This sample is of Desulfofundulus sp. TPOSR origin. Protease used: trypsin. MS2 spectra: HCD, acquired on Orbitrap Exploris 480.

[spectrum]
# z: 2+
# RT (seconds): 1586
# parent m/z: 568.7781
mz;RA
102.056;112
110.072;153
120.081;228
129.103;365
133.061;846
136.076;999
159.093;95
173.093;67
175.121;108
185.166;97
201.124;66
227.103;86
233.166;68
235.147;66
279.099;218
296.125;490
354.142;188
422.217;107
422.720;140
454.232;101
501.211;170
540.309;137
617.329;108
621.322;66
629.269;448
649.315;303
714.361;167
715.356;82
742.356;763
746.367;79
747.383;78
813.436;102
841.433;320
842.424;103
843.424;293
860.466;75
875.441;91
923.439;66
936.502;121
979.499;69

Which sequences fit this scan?
TDHFQLVYN [0.99]

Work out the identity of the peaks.
immonium Y (136.08), y1 (133.06), b6 (742.36), y2 (296.13), b5 (629.27), immonium F (120.08), y2-NH3 (279.10), b3 (354.14), b4 (501.21), a6 (714.36), immonium H (110.07)

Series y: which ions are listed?
y1 and y2.

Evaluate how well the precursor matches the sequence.
Using the theoretical m/z of 568.7722, one obtains an error of +10.4 ppm.